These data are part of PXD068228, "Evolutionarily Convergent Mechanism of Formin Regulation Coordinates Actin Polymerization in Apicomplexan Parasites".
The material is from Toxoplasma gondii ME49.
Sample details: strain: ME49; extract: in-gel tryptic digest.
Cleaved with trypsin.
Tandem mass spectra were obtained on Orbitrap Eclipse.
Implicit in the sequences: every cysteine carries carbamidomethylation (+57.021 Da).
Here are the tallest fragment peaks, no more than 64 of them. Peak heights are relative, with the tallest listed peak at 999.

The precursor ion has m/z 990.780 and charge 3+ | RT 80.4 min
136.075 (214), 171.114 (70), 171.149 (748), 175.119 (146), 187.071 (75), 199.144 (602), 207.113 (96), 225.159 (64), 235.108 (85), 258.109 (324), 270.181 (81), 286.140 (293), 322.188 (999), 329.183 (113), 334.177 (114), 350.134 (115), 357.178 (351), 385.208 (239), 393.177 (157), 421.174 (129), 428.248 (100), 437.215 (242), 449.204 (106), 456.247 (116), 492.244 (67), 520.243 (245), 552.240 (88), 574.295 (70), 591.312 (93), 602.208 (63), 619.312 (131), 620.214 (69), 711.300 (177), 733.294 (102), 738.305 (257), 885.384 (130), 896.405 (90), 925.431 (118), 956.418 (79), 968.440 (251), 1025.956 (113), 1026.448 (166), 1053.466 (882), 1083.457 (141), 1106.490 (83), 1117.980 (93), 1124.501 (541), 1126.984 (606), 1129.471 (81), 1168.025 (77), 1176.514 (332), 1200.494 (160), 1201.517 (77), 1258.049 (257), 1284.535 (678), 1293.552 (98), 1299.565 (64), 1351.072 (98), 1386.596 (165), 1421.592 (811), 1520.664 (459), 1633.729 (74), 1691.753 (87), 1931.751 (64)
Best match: VVADAYVSDDSGTGIVHCAPAFGEDDFR
Match probability: 99%
Mods: only the fixed ones
Elemental formula: C128H188N34O46S
Theoretical neutral mass: 2969.3138 Da
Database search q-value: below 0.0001
Protein: isoleucine--tRNA ligase (TGME49_207640, S8FC74)
Residues: 470-497
Neutral mass: 2969.318 Da
What each peak is: y2 = 322.188 | y9 = 1053.466 | y12 = 1421.592 | a2 = 171.149 | y11 = 1284.535 | y21++ = 1126.984 | b2 = 199.144 | y10 = 1124.501 | y13 = 1520.664 | int VADA = 357.178 | y22++ = 1176.514 | int ADA = 258.109 | int VAD = 286.140 | y6 = 738.305 | y23++ = 1258.049 | y18++ = 968.440 | y3 = 437.215 | b4 = 385.208 | imm Y = 136.075 | y12++ = 711.300 | y26++ = 1386.596 | y1 = 175.119 | y20++ = 1083.457 | b6 = 619.312 | y7 = 885.384 | int ADAY = 421.174 | b5 = 456.247 | int DAY = 350.134 | int AYV = 334.177 | int GTGI = 329.183 | y19++ = 1025.956 | int DAYV = 449.204 | a5 = 428.248 | y25++ = 1351.072 | y24++ = 1293.552 | int AY-CO = 207.113 | y21-H2O++ = 1117.980 | a6 = 591.312 | y16++ = 896.405 | y4 = 552.240 | int AY = 235.108 | y10-H2O = 1106.490 | b3 = 270.181 | y8 = 956.418 | int AD = 187.071 | y14 = 1633.729 | int VA = 171.114